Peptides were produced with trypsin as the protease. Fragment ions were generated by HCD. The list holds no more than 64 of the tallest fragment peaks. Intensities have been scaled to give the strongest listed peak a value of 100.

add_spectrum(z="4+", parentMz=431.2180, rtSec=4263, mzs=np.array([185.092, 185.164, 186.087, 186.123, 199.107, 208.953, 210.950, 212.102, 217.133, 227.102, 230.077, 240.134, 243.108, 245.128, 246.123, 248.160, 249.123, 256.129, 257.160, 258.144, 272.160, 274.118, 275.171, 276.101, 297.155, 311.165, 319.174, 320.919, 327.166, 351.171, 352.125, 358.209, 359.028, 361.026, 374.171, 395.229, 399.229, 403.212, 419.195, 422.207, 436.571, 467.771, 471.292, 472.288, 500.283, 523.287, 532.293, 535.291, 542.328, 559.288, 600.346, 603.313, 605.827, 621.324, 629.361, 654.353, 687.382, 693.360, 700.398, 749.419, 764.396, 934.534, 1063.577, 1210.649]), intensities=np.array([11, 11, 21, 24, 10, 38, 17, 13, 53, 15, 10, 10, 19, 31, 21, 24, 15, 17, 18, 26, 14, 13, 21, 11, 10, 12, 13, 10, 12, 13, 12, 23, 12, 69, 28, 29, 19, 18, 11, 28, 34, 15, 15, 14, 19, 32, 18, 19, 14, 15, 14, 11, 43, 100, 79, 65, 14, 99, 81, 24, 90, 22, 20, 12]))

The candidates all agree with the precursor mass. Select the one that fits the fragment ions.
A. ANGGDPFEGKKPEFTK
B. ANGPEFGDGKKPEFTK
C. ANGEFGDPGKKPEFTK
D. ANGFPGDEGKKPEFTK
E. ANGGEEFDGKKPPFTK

A
Looking at matched b and y ions, we get 15 for A, 9 for B, 9 for C, 11 for D and 4 for E.

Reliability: 99%
Peaks accounted for: y5 = 621.324; y11 2+ = 654.353; y10 2+ = 605.827; y11 3+ = 436.571; y9-H2O 2+ = 523.287; y3 = 395.229; internal PFE = 374.171; y6 = 749.419; y2 = 248.160; y8 = 934.534; b2 = 186.087; y9 = 1063.577; b3 = 243.108; y9 2+ = 532.293; y8 2+ = 467.771; internal PFEGK = 559.288; internal PFEGKK = 687.382; y5 2+ = 311.165; y10 = 1210.649; y5-H2O = 603.313; internal GGD = 230.077